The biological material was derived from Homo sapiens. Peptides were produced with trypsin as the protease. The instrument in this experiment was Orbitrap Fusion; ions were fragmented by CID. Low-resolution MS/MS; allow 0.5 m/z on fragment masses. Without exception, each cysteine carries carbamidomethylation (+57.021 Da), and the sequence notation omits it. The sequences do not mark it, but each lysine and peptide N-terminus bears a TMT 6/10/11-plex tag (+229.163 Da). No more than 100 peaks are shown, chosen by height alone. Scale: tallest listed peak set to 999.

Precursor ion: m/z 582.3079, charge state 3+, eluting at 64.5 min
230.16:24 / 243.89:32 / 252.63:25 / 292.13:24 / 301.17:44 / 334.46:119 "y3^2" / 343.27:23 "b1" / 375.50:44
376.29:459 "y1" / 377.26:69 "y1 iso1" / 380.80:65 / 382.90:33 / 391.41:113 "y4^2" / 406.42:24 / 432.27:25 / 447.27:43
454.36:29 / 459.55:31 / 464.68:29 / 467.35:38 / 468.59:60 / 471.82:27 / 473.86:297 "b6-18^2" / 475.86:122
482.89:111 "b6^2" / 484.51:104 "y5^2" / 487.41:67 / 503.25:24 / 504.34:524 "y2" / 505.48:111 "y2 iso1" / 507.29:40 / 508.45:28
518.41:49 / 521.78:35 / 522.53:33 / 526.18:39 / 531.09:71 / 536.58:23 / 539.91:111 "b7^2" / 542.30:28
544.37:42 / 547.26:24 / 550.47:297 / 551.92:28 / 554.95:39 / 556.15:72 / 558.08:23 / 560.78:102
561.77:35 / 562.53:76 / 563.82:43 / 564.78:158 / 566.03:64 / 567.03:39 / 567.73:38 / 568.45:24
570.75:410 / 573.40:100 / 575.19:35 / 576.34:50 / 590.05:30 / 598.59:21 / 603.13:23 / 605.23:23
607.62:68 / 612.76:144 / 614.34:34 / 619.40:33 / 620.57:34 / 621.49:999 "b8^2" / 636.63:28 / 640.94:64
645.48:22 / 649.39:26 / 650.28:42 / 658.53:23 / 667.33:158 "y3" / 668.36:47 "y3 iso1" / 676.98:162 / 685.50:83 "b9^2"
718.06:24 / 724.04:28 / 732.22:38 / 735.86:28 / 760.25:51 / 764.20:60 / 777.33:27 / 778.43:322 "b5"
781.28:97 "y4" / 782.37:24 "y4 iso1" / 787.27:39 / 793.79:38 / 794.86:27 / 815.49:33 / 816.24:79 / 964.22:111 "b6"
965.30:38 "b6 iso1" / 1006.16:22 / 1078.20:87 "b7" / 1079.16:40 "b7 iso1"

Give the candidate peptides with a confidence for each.
LSCSTWNYQK (confidence 0.99)

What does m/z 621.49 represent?
You are looking at b8^2 at m/z 621.49, which corresponds to the first 8 residues (LSCSTWNY), charge 2+.

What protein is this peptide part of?
WD repeat-containing protein 36 (WDR36, Q8NI36), residues 412 to 421.

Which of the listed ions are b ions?
b1, b5, b6, b7, b8 and b9.